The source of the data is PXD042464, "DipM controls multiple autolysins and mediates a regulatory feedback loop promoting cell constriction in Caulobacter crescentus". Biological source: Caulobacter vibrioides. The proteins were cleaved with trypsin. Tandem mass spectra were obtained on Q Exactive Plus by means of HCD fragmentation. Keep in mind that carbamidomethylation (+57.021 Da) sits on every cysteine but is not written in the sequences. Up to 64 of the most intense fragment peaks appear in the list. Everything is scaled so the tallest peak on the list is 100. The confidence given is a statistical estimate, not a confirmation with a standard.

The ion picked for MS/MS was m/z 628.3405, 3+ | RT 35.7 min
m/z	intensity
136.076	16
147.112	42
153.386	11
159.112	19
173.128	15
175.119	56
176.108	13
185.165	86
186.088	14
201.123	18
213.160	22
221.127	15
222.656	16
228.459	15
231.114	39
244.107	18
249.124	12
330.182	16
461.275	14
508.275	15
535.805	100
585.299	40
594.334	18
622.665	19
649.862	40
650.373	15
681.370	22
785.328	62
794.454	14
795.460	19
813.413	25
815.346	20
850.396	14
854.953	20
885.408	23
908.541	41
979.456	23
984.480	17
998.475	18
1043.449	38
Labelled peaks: 175.119 -> y1, 222.656 -> y3^2+, 535.805 -> y9^2+, 649.862 -> y11^2+, 585.299 -> b5, 813.413 -> b7, 854.953 -> b15^2+, 622.665 -> precursor-17^3+
Putative peptide: RELADIDGQIQAEIRR [high]
PTMs: none | Mass error: -1.3 ppm | Intensity explained: 30% | Backbone bonds with an ion: 4 of 15 | Protein match: non-specific protein-tyrosine kinase (CCNA_00163, A0A0H3C4L4) | Taxon: Caulobacter vibrioides | Observed mass: 1882.000 Da | Order taken from the database: R1-D5, I6-D7, G8-E13, I14-R15